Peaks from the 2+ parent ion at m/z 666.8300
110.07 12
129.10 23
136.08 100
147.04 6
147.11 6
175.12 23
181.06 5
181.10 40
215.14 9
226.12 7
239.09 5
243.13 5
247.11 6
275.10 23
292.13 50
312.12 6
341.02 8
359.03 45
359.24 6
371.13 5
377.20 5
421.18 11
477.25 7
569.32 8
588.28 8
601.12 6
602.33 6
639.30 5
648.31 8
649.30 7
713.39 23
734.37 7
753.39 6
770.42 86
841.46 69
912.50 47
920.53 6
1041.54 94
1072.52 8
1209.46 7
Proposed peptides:
1. YQEAAGPQEALR: 90%
Chemical formula: C57H89N17O20
Theoretical neutral mass: 1331.6470 Da
Precursor mass error: -1.1 ppm
Species: Homo sapiens
Stretches of unproven order: Y1-Q2, P7-E9, A10-L11
Fragment ions:
mz,ion
136.08,imm(Y)
1041.54,y10
770.42,y7
841.46,y8
292.13,b2
912.50,y9
713.39,y6
175.12,y1
275.10,b2-17
421.18,b3
226.12,internal-PQ
359.24,y3
753.39,y7-17
377.20,y7-17^2

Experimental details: This sample is of Homo sapiens origin. Cleaved with trypsin. The method of fragmentation was HCD.